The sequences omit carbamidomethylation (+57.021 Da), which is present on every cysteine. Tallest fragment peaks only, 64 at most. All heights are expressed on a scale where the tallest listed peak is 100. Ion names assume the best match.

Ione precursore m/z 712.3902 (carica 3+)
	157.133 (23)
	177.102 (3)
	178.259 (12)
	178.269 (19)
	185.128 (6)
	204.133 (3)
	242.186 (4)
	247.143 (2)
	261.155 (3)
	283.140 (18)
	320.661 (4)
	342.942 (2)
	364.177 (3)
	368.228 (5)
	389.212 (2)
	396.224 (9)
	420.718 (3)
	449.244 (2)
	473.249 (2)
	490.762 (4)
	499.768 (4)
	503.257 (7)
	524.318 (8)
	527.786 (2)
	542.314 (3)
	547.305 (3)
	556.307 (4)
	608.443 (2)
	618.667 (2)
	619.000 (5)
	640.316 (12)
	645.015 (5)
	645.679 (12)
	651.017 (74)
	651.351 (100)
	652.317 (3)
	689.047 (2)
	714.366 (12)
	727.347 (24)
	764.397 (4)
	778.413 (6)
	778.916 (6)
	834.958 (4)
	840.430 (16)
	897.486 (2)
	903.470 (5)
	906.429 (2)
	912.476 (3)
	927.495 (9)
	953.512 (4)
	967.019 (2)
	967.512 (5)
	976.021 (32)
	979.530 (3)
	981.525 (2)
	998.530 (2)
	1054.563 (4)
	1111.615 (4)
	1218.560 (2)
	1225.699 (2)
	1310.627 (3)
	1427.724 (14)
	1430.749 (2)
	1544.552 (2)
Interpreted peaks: none
Suggested sequence: none found
Observed mass: 2134.149 Da

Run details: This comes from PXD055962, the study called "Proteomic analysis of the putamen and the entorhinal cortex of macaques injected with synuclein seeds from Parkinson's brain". Conditions of this sample: organism: Papio (baboon). Proteolysis: trypsin. Instrument: Orbitrap Fusion Lumos; fragmentation: HCD.